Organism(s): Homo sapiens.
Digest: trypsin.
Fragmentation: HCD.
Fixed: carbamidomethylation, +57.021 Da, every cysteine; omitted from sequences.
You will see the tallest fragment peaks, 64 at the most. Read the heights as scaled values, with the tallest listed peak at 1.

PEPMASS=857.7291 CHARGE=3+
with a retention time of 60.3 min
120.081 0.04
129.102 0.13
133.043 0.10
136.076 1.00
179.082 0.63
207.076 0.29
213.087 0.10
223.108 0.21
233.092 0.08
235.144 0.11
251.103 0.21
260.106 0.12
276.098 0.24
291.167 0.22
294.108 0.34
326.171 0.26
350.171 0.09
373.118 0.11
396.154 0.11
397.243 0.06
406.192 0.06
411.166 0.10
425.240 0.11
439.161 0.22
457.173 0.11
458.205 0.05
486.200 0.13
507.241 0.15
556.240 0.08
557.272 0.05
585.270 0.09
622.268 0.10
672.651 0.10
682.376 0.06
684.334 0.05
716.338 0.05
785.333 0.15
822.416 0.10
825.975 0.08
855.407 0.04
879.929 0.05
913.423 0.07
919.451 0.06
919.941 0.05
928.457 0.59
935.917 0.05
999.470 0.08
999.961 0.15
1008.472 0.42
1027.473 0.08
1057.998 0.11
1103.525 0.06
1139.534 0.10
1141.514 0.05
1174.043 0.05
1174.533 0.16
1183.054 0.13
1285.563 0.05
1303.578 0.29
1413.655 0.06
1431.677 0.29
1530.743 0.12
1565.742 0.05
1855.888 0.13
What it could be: {"[Carbamyl]-YSYVCPDLVKEFNKYDTDGSK": "confident, 99%"}
Modified residues: carbamylation on the N-terminus
Chemical formula: C114H167N27O39S
Monoisotopic mass: 2570.1635 Da
Cleavages seen: 18 of 20
Neutral mass: 2570.165 Da
Order not fixed by the main ion series: G19-K21
Interpreted peaks:
120.081	imm(F)
129.102	y1-H2O
133.043	imm(C(cam))
136.076	imm(Y)
179.082	a1
207.076	b1
213.087	PD internal
223.108	SY-CO internal
233.092	SY-H2O internal
251.103	SY internal
260.106	VC internal
276.098	b2-H2O
291.167	y3
294.108	b2
326.171	PDL internal
350.171	SYV internal
373.118	CPD internal
406.192	y4
425.240	PDLV internal
439.161	b3-H2O
457.173	b3
486.200	CPDL internal
507.241	y5
556.240	b4
622.268	y6
682.376	PDLVKE internal
716.338	y12^2+
785.333	y7
822.416	y14^2+
879.929	y15^2+
913.423	y8
919.451	y16-H2O^2+
919.941	y16-NH3^2+
928.457	y16^2+
999.470	y17-H2O^2+
999.961	y17-NH3^2+
1008.472	y17^2+
1027.473	y9
1057.998	y18^2+
1139.534	y19^2+
1174.043	y20-H2O^2+
1174.533	y10
1183.054	y20^2+
1285.563	y11-H2O
1303.578	y11
1413.655	y12-H2O
1431.677	y12
1530.743	y13
1855.888	y16